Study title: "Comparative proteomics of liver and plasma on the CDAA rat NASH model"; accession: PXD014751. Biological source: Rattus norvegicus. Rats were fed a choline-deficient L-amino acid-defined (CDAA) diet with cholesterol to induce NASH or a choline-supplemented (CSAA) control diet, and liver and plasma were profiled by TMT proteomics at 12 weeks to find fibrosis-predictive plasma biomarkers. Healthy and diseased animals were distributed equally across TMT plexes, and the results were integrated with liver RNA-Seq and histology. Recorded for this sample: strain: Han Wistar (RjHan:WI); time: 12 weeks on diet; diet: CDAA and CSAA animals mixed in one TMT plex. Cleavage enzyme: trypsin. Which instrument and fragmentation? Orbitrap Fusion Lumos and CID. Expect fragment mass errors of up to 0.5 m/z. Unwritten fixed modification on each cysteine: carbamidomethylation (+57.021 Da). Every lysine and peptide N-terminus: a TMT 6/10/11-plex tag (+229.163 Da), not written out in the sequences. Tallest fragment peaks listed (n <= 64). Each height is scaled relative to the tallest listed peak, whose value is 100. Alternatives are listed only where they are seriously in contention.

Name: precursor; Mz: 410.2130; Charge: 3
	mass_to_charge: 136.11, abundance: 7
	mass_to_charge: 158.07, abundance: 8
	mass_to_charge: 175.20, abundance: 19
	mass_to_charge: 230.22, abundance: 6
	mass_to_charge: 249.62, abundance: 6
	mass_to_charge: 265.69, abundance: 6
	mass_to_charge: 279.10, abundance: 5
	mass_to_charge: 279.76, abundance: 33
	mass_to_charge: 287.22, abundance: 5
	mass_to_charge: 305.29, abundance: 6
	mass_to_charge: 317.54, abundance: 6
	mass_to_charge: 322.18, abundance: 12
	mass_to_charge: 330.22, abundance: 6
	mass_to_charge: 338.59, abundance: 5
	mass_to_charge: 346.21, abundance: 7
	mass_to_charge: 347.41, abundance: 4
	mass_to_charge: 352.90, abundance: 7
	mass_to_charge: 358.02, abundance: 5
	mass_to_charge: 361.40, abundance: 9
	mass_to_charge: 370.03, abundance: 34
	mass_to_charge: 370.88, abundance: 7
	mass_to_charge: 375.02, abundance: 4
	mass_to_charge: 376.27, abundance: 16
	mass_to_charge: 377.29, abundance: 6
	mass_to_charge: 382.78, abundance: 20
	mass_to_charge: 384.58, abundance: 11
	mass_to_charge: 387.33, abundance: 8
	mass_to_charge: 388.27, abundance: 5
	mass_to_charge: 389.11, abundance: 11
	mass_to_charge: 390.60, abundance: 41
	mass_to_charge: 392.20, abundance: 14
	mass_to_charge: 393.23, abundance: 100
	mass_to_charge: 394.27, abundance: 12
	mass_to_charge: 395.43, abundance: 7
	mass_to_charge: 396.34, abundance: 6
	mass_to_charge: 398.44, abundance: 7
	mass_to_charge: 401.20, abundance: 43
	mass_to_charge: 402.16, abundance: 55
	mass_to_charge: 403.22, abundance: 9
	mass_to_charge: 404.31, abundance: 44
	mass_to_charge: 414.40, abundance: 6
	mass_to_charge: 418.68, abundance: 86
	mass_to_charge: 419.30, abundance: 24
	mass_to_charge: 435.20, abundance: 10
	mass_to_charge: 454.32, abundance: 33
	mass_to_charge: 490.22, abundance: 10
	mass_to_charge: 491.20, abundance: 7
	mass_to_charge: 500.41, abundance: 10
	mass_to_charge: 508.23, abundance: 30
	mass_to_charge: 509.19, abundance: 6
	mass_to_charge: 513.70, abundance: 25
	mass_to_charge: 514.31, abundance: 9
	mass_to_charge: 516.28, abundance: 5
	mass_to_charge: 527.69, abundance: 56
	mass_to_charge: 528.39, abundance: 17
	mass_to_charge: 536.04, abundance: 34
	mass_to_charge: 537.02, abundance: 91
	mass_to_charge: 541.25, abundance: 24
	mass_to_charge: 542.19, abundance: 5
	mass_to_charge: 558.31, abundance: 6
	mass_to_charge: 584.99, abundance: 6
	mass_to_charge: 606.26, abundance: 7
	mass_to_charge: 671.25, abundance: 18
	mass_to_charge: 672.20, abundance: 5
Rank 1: GDRYDAFR, probability 99%
Molecular formula: C51[13C]4H82N15[15N]O16 | Calculated mass: 1227.6199 Da | Precursor error: -2.2 ppm | Share of listed intensity explained: 54% | Backbone bonds with an ion: 7 of 7 | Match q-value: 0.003 | Protein: Ubiquitin-like modifier activating enzyme 6 (Uba6, A0ABK0LTY5) | Taxon: Rattus norvegicus | Precursor neutral mass: 1227.617 Da | Residues the ladder does not order: none
Peak labels: 175.20 y(1); 322.18 y(2); 393.23 y(3); 508.23 y(4); 671.25 y(5); 414.40 y(6)++; 287.22 b(1); 402.16 b(2); 558.31 b(3); 279.76 b(3)++; 361.40 b(4)++; 418.68 b(5)++; 454.32 b(6)++; 527.69 b(7)++; 158.07 y(1)-NH3; 376.27 y(3)-NH3; 490.22 y(4)-H2O; 541.25 b(3)-NH3; 404.31 prec-H2O+++; 136.11 imm Y; 377.29 y(3)-NH3 M+1; 394.27 y(3) M+1; 403.22 b(2) M+1; 509.19 y(4) M+1; 542.19 b(3)-NH3 M+1; 672.20 y(5) M+1